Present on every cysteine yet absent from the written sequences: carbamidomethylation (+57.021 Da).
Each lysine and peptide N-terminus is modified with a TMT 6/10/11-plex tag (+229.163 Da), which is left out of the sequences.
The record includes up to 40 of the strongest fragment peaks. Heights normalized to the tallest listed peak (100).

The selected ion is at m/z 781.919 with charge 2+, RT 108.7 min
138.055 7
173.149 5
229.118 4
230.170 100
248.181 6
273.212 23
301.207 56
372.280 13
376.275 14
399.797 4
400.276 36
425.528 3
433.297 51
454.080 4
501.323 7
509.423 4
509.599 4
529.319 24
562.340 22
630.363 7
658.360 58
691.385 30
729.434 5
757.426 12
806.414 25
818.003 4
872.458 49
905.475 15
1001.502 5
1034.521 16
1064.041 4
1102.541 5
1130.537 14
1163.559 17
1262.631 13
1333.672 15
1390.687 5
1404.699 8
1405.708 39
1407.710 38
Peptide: AVEEVDEEGK (confidence 0.99)
Formula: C61[13C]8H113N13[15N]2O25 | Termini: one end was not made by the enzyme
Ions assigned: 230.17 = cleaved tag, 658.36 = b4+, 301.21 = b1+, 433.30 = y2+, 872.46 = b6+, 400.28 = b2+, 691.39 = y4+, 806.41 = y5+, 529.32 = b3+, 273.21 = a1+, 562.34 = y3+, 1163.56 = y8+, 1034.52 = y7+, 905.48 = y6+, 376.28 = y1+, 1130.54 = b8+, 1262.63 = y9+, 372.28 = a2+, 757.43 = b5+, 501.32 = a3+, 630.36 = a4+, 729.43 = a5+, 1001.50 = b7+, 1102.54 = a8+, 229.12 = internal-VE

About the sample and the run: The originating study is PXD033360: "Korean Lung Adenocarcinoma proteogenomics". The material is from Homo sapiens. Conditions of this sample: material: lung tissue; clinical group: never-smoker lung adenocarcinoma without EGFR or ALK alteration; extract: tryptic peptides, high-pH reversed-phase fraction, global proteome; fraction: 23. Protein digestion was performed with trypsin. Fragmentation: HCD; instrument: Q Exactive.